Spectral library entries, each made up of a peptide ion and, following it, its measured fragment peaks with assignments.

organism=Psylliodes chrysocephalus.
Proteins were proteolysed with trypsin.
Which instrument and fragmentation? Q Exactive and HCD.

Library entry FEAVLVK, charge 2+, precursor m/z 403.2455
60.045: 158
70.066: 465
72.081: 539 (immonium V)
83.569: 180
84.045: 226 (immonium E-H2O)
84.081: 566 (immonium K-NH3)
86.097: 10000 (immonium L/I)
101.071: 292
102.055: 220 (immonium E)
110.072: 448
120.081: 5293 (immonium F)
129.102: 632 (y(1)-H2O)
130.087: 321 (y(1)-NH3)
131.118: 693
136.076: 796
147.113: 758 (y(1))
157.134: 607
165.054: 165
171.113: 208 (internal AV)
173.128: 324
175.119: 594
182.081: 383
185.128: 316
186.091: 133
199.180: 2354
200.139: 169
204.134: 174
205.097: 230
207.113: 257
225.124: 245
227.176: 658
228.133: 135
233.165: 347
235.145: 158
239.113: 284
242.150: 623
244.165: 248
246.182: 279 (y(2))
248.160: 170
249.123: 979 (a(2))
262.140: 147
263.103: 147
277.119: 385 (b(2))
284.196: 339 (internal AVL)
288.203: 403
304.176: 141
305.179: 170
359.266: 147 (y(3))
365.193: 152
386.179: 297
425.232: 252
425.726: 421
473.262: 176
489.302: 248
490.780: 192
509.272: 201
512.285: 196
529.371: 441 (y(5))
531.339: 224
546.286: 234
622.349: 209
658.410: 157 (y(6))
659.409: 257
693.376: 161
Assignment confidence: 0.98

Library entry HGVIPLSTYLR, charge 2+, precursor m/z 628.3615
94.383: 332
110.072: 6460 (immonium H)
120.081: 558
129.102: 635
130.087: 400
136.076: 4553 (immonium Y)
138.067: 393
147.113: 798
167.093: 496 (a(2))
169.098: 205
175.119: 1013 (y(1))
195.088: 6875 (b(2))
199.180: 839
207.113: 213
219.113: 2190
227.176: 550
230.081: 10000
233.131: 873
235.109: 429
244.094: 203
247.108: 1423
248.161: 673
252.134: 311
261.128: 467
266.162: 576 (a(3))
267.116: 1324
270.145: 532
276.145: 2483 (b(3)-H2O)
294.079: 861
294.156: 7227 (b(3))
295.113: 1232
298.213: 201
311.106: 7490
360.193: 358
374.212: 420
379.200: 326
379.247: 1484 (a(4))
401.186: 331
407.239: 4573 (b(4))
408.194: 263
424.189: 2418
480.249: 633
537.280: 403
558.292: 717
558.802: 446
596.324: 753
600.334: 701
619.355: 1388 (prec-H2O^2)
630.333: 212
639.349: 455 (y(5))
648.339: 5107
664.329: 1110
719.377: 2930
735.370: 658
832.459: 3679 (y(7)-NH3)
846.448: 207
848.454: 438
849.482: 9521 (y(7))
849.669: 198
859.464: 475
945.543: 3650 (y(8)-NH3)
962.567: 2644 (y(8))
1061.637: 1576 (y(9))
1118.657: 3391 (y(10))
Assignment confidence: 0.99

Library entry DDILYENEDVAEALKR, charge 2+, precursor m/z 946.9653
136.076: 760 (immonium Y)
147.113: 328
175.119: 1555 (y(1))
195.087: 261
200.140: 417
201.122: 477 (internal DI-CO)
227.175: 279 (internal IL)
229.118: 462 (internal DI)
231.061: 1010 (b(2))
249.161: 426 (internal LY-CO)
277.155: 499 (internal LY)
293.111: 377 (internal YE)
303.214: 583 (y(2))
316.150: 1742 (a(3))
344.145: 10000 (b(3))
416.297: 548 (y(3))
429.232: 340 (a(4))
457.229: 3850 (b(4))
487.335: 1211 (y(4))
494.763: 312
507.207: 555
560.314: 275
572.807: 620 (y(10)^2)
592.300: 375 (a(5))
616.380: 586 (y(5))
620.293: 933 (b(5))
628.322: 481 (y(11)-H2O^2)
636.250: 370
637.326: 517 (y(11)^2)
651.221: 274
664.342: 315
687.416: 1696 (y(6))
701.340: 266
718.854: 2358 (y(12)^2)
749.336: 528 (b(6))
766.882: 369 (y(13)-NH3^2)
775.397: 1826 (y(13)^2)
786.484: 1517 (y(7))
831.939: 861 (y(14)^2)
833.392: 300
872.498: 429
875.490: 348
889.442: 359
901.511: 2046 (y(8))
914.944: 280
929.456: 321
937.958: 375 (prec-H2O^2)
938.459: 1213 (prec-NH3^2)
938.945: 589
1019.464: 562
1030.555: 1387 (y(9))
1084.037: 573
1127.566: 510 (y(10)-NH3)
1129.044: 340
1144.597: 4170 (y(10))
1255.632: 697 (y(11)-H2O)
1256.623: 887 (y(11)-NH3)
1273.638: 5190 (y(11))
1389.691: 438
1390.688: 488
1419.666: 677 (y(12)-NH3)
1436.701: 5596 (y(12))
1549.786: 1309 (y(13))
1693.748: 318
Assignment confidence: 0.99

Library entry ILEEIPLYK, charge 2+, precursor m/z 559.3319
84.045: 300 (immonium E-H2O)
84.081: 268 (immonium K-NH3)
86.097: 10000 (immonium L/I)
87.056: 422
101.071: 356
104.053: 306
120.081: 1047
129.103: 504 (y(1)-H2O)
130.086: 273 (y(1)-NH3)
136.076: 2095 (immonium Y)
147.113: 710 (y(1))
159.076: 547
159.091: 226
175.119: 374
183.149: 429
185.165: 6431
187.072: 553
199.181: 4397 (a(2))
200.139: 356
201.124: 429
211.144: 693
213.160: 3555
215.139: 526
226.118: 227
227.175: 1659 (b(2))
235.108: 3125
242.149: 251
243.134: 651
249.161: 492
258.145: 238
259.092: 247
262.118: 258
263.102: 984
275.171: 246
283.144: 968
310.175: 827 (y(2))
310.213: 471
311.138: 371
320.123: 602
333.187: 379
343.105: 243
372.177: 478 (internal LEE)
374.207: 391 (internal PLY)
388.255: 416
397.185: 829
419.261: 306
480.254: 508
485.257: 252 (b(4))
520.313: 3284 (y(4))
521.776: 241
594.300: 1698
633.398: 507 (y(5))
697.461: 1196
730.417: 453
741.369: 1846
762.438: 687 (y(6))
793.368: 1826
817.439: 519
855.531: 492
873.464: 353 (y(7)-H2O)
891.485: 1809 (y(7))
904.431: 3684
1004.561: 543 (y(8))
1005.550: 286
Assignment confidence: 0.99

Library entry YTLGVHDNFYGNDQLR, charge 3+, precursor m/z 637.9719
136.076: 10000 (immonium Y)
143.118: 999 (internal LG-CO)
147.113: 1134
171.112: 530 (internal LG)
171.149: 532
175.119: 1511 (y(1))
187.144: 781 (internal TL-CO)
192.102: 3148
200.139: 1463
202.085: 516
215.139: 1587 (internal TL)
219.149: 4385
228.135: 771
230.079: 866 (internal DN)
237.123: 3709 (a(2))
243.134: 1415
244.075: 609
247.109: 1202 (b(2)-H2O)
247.141: 1167
253.093: 565 (internal HD)
260.197: 692
265.118: 1748 (b(2))
374.150: 532
375.241: 578
377.145: 1087 (internal DNF)
378.148: 1450
407.737: 1377
416.261: 1609 (y(3))
424.165: 681
439.254: 577
463.237: 915
510.249: 676
517.300: 525
531.287: 699 (y(4))
606.265: 759
614.753: 569
620.327: 808
630.373: 585
632.337: 549
634.264: 608
645.337: 917 (y(5))
670.300: 575
681.297: 552 (y(11)-NH3^2)
689.812: 2707 (y(11)^2)
702.353: 5333 (y(6))
717.412: 995
737.354: 619
748.309: 617
759.348: 526 (y(13)-NH3^2)
767.857: 1185 (y(13)^2)
772.877: 663
781.386: 1038
814.466: 2800
815.885: 732 (y(14)-NH3^2)
824.398: 2664 (y(14)^2)
865.417: 2669 (y(7))
874.917: 1327 (y(15)^2)
900.422: 548 (b(8))
928.507: 1346
1012.478: 781 (y(8))
1047.488: 1053 (b(9))
1077.507: 672
1126.518: 941 (y(9))
1241.547: 1423 (y(10))
Assignment confidence: 0.99